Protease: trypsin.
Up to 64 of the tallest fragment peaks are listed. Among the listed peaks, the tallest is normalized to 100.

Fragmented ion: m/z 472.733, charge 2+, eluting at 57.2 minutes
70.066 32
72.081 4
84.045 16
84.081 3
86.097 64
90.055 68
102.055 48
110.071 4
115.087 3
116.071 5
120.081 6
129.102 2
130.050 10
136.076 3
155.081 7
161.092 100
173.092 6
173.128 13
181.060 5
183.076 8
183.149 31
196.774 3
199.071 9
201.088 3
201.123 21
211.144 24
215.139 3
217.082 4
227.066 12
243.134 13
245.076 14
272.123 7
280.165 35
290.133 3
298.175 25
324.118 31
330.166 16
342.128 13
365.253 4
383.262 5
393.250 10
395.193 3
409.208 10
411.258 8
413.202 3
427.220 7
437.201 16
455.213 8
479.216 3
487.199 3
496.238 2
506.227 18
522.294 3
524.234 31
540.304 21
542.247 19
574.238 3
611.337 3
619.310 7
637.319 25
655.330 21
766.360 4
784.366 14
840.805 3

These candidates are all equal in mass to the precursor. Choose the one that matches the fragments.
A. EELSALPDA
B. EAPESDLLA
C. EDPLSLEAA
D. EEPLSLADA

C, EDPLSLEAA. Looking at matched b and y ions, we get 1 for A, 2 for B, 9 for C and 1 for D.

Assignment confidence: 0.99
Assigned peaks:
- imm(P), 70.07
- imm(E-H2O), 84.05
- imm(L/I), 86.10
- y(1), 90.06
- a(1), 102.06
- y(2), 161.09
- EA-CO internal, 173.09
- LS-CO internal, 173.13
- EA-H2O internal, 183.08
- PL-CO internal, 183.15
- EA internal, 201.09
- LS internal, 201.12
- PL internal, 211.14
- LE-CO internal, 215.14
- a(2), 217.08
- b(2)-H2O, 227.07
- LE internal, 243.13
- b(2), 245.08
- y(3)-H2O, 272.12
- PLS-H2O internal, 280.17
- y(3), 290.13
- PLS internal, 298.18
- b(3)-H2O, 324.12
- SLE internal, 330.17
- b(3), 342.13
- PLSL internal, 411.26
- DPLS internal, 413.20
- a(4), 427.22
- b(4)-H2O, 437.20
- b(4), 455.21
- b(5)-H2O, 524.23
- PLSLE internal, 540.30
- b(5), 542.25
- PLSLEA internal, 611.34
- b(6)-H2O, 637.32
- b(6), 655.33
- b(7)-H2O, 766.36
- b(7), 784.37